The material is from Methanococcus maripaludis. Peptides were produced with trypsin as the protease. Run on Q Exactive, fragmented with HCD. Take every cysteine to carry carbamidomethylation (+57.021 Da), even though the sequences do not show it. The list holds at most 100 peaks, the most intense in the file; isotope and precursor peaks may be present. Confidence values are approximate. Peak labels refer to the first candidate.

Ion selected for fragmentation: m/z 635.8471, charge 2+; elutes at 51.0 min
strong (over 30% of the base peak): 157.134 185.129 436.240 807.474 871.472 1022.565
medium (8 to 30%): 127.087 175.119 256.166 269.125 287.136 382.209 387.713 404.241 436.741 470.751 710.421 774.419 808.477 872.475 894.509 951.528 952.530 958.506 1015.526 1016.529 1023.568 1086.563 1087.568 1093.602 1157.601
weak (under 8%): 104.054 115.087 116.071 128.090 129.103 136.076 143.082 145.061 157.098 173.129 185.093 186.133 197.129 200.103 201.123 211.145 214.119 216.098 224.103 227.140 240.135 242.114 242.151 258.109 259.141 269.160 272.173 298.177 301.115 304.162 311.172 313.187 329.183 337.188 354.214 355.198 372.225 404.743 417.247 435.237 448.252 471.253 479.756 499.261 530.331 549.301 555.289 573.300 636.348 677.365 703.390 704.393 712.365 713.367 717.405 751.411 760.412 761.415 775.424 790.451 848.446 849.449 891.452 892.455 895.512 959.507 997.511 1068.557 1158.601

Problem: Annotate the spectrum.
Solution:
  104.05 immonium M
  115.09 internal-AA-CO
  143.08 internal-AA
  145.06 internal-GS
  157.10 internal-SP-CO
  157.13 a2
  175.12 y1
  185.09 internal-SP
  185.13 b2
  186.13 b2 13C
  200.10 internal-AAG
  216.10 internal-AGS
  224.10 internal-GSP-H2O
  242.11 internal-GSP
  256.17 b3
  287.14 y2-NH3
  304.16 y2
  313.19 b4
  382.21 b5-H2O
  387.71 y6^2+
  404.24 y7-CH4SO^2+
  404.74 y7-CH4SO^2+ 13C
  417.25 y3
  436.24 y7^2+
  436.74 y7^2+ 13C
  470.75 y8-H2O^2+
  471.25 y8-H2O^2+ 13C
  479.76 y8^2+
  499.26 y9-H2O^2+
  530.33 y4
  677.37 y5
  710.42 y6-CH4SO
  774.42 y6
  775.42 y6 13C
  790.45 b9-CH4SO
  807.47 y7-CH4SO
  808.48 y7-CH4SO 13C
  871.47 y7
  872.48 y7 13C
  894.51 y8-CH4SO
  895.51 y8-CH4SO 13C
  951.53 y9-CH4SO
  952.53 y9-CH4SO 13C
  958.51 y8
  959.51 y8 13C
  997.51 y9-H2O
  1015.53 y9
  1016.53 y9 13C
  1022.57 y10-CH4SO
  1023.57 y10-CH4SO 13C
  1068.56 y10-H2O
  1086.56 y10
  1087.57 y10 13C
  1093.60 y11-CH4SO
  1157.60 y11
  1158.60 y11 13C

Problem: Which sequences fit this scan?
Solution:
* IAAGSPPM(+15.99)ILER - 0.99

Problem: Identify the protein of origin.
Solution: 5,10-methylenetetrahydromethanopterin reductase (mer, A0A7J9P8K4), residues 225 to 236.